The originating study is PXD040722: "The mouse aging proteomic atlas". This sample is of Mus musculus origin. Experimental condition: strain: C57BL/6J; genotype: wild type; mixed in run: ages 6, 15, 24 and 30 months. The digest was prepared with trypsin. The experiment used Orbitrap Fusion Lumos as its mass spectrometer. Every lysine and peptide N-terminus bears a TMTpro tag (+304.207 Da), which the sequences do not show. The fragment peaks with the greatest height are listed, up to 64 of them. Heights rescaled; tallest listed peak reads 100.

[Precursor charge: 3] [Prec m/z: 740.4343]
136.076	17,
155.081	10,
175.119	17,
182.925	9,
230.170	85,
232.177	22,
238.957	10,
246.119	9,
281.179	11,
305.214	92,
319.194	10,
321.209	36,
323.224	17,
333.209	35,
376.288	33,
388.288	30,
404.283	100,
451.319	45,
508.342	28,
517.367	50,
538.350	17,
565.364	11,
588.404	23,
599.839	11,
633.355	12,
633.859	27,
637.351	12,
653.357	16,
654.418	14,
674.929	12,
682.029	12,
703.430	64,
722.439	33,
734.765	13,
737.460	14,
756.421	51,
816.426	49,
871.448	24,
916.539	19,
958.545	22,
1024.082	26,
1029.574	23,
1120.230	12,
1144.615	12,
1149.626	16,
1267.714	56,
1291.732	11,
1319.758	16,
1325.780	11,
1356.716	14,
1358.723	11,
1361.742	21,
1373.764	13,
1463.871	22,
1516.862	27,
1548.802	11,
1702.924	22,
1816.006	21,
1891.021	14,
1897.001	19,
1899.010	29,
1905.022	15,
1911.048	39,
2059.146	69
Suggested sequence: VIADNVKDW[Dioxidation]SK
Reliability: 90%
Molecular formula: C81[13C]21H166N18[15N]6O29; Mass error: +1.4 ppm; Bonds covered: 9 of 10; Neutral mass: 2218.281 Da; Order taken from the database: N5-V6
Peak labels:
| m/z | ion |
|---|---|
| 305.21 | intact tag |
| 376.29 | a1 |
| 404.28 | b1 |
| 451.32 | y1 |
| 517.37 | b2 |
| 538.35 | y2 |
| 588.40 | b3 |
| 674.93 | b7++ |
| 703.43 | b4 |
| 756.42 | y3 |
| 871.45 | y4 |
| 916.54 | b6 |
| 1463.87 | b8 |
| 1516.86 | y7 |
| 1702.92 | y9 |
| 1816.01 | y10 |